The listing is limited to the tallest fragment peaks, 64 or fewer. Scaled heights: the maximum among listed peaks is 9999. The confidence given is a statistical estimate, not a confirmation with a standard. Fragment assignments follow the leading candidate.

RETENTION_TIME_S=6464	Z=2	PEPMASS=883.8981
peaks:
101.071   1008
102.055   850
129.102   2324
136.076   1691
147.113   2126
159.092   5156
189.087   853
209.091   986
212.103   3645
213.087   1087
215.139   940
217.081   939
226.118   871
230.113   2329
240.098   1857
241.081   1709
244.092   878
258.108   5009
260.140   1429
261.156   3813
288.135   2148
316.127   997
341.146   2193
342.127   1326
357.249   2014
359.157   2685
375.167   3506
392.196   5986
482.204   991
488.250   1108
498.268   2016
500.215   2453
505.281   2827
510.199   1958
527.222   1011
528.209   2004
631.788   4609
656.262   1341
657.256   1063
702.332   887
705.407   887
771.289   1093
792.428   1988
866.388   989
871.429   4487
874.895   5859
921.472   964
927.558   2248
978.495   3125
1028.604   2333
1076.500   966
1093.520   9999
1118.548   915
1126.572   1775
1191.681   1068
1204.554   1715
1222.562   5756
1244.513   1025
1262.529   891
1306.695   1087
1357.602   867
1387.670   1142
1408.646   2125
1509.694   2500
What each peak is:
147.113,y1 +K
261.156,y2 +N
392.196,y3 +M
505.281,y4 +I
792.428,y7 +SSL
921.472,y8 +E
978.495,y9 +G
1093.520,y10 +N(deam)
1222.562,y11 +E
1408.646,y12 +W
1509.694,y13 +T
258.108,b2 +QE
359.157,b3 +T
1262.529,b11
129.102,y1-H2O
375.167,y3-NH3
488.250,y4-NH3
1076.500,y10-NH3
1204.554,y11-H2O
240.098,b2-H2O
241.081,b2-NH3
341.146,b3-H2O
342.127,b3-NH3
527.222,b4-H2O
528.209,b4-NH3
656.262,b5-H2O
657.256,b5-NH3
771.289,b6-H2O
1244.513,b11-H2O
1357.602,b12-H2O
101.071,a1
230.113,a2
874.895,precursor-H2O²⁺
189.087,internal-ES-CO
217.081,internal-ES
260.140,internal-TW-CO
288.135,internal-TW
316.127,internal-WE
102.055,immonium E
159.092,immonium W
Sequence: QETWEN(deam)GESSLIMNK
P(correct): 0.99
Formula: C74H115N19O29S; Share of listed intensity explained: 70%; Cleavages seen: 11 of 14; Protein match: Zinc finger and BTB domain-containing protein 10 (ZBTB10, Q96DT7); Position in protein: 707-721; Precursor neutral mass: 1765.782 Da

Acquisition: The biological material was derived from Homo sapiens. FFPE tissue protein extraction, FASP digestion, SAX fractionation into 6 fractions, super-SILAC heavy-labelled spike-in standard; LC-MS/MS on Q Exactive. Recorded for this sample: material: prostate tissue, FFPE radical prostatectomy; extract: whole cell protein extract, FASP digest; method: super-SILAC spike-in, SAX fractionation, Q Exactive. Digestion of the proteins employed trypsin. Fragmentation was carried out by HCD.